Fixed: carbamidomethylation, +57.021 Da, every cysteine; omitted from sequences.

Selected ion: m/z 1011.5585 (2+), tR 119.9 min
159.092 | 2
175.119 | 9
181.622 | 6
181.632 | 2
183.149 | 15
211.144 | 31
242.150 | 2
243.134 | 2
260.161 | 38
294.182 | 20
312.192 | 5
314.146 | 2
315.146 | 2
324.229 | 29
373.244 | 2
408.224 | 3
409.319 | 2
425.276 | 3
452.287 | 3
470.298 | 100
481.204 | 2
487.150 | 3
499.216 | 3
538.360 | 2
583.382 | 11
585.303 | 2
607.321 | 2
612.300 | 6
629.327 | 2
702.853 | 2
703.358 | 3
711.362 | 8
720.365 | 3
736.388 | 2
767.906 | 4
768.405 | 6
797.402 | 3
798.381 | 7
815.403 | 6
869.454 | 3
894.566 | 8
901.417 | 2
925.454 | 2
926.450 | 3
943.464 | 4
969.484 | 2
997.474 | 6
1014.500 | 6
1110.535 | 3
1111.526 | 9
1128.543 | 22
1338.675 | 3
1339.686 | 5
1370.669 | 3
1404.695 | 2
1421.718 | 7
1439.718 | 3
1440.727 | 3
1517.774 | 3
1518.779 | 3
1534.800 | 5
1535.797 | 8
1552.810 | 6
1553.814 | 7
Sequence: QVGSSGLWQANPITLPLLQ
Est. probability: 99%
Alternative assignments: none close
Modified residues: none | Molecular formula: C92H148N24O27 | Calculated monoisotopic mass: 2021.0946 Da | Error: +3.9 ppm | Share of listed intensity explained: 83% | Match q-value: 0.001 | Observed mass: 2021.102 Da | Peptide ends: one end was not made by the enzyme
Peak labels: W immonium at 159.092, int(PI-CO) at 183.149, int(PI) at 211.144, y(2)-H2O at 242.150, y(2)-NH3 at 243.134, y(2) at 260.161, int(PIT-H2O) at 294.182, int(PIT) at 312.192, int(QAN) at 314.146, int(WQ) at 315.146, int(LPL) at 324.229, y(3) at 373.244, int(PITL) at 425.276, y(4)-H2O at 452.287, y(4) at 470.298, b(6)-NH3 at 499.216, y(5) at 583.382, b(7)-NH3 at 612.300, b(7) at 629.327, b(8)-H2O at 797.402, b(8)-NH3 at 798.381, b(8) at 815.403, y(8) at 894.566, b(9)-H2O at 925.454, b(9) at 943.464, b(10)-NH3 at 997.474, b(10) at 1014.500, b(11)-H2O at 1110.535, b(11)-NH3 at 1111.526, b(11) at 1128.543, b(13) at 1338.675, b(13) 13C at 1339.686, b(14)-H2O at 1421.718, b(14) at 1439.718, b(14) 13C at 1440.727, b(15)-H2O at 1534.800, b(15)-NH3 at 1535.797, b(15) at 1552.810, b(15) 13C at 1553.814

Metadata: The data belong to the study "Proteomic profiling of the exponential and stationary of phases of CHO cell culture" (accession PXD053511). This one is from Cricetulus griseus. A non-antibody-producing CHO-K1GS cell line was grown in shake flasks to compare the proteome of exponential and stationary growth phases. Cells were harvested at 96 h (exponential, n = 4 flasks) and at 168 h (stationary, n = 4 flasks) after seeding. Sample details: strain: CHO-K1GS (non-antibody producing); material: cell pellet; medium: CD FortiCHO with 4 mM L-glutamine; treatment: cycloheximide before harvest; dose: 100 µg/ml for 5 min; time: 96 h (exponential phase). Protein cleavage by trypsin. Spectra from Orbitrap Eclipse, fragmentation method HCD.